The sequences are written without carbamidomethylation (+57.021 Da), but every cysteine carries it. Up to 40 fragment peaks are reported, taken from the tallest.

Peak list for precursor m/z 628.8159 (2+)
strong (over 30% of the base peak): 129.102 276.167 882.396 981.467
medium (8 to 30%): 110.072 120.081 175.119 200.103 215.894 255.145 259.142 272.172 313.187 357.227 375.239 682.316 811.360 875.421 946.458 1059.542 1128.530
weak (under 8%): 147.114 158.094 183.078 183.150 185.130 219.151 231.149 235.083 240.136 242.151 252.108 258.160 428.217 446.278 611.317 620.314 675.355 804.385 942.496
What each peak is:
  175.119 y1
  682.316 y6
  811.360 y7
  882.396 y8
  1128.530 y10
  276.167 b2
  375.239 b3
  446.278 b4
  981.467 b9
  158.094 y1-NH3
  258.160 b2-H2O
  259.142 b2-NH3
  357.227 b3-H2O
  120.081 F immonium
Candidate sequences:
- KFVAQ[Deamidated]GAYDTR (99%)
PTMs: deamidation on Q5 | Calculated monoisotopic mass: 1255.6197 Da | Intensity explained: 54% | Backbone bonds with an ion: 7 of 10

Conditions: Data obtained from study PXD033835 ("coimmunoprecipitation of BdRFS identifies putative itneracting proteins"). The specimen is from Brachypodium distachyon. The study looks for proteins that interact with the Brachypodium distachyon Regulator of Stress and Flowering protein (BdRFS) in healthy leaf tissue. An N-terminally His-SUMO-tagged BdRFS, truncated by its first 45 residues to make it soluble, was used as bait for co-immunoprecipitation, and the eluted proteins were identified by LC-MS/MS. The sample: material: leaf; health: healthy; extract: co-immunoprecipitation eluate, in-gel trypsin digest. Digestion: trypsin. Instrument = Q Exactive HF. Fragment peaks have been charge-reduced to 1+ wherever their charge could be determined.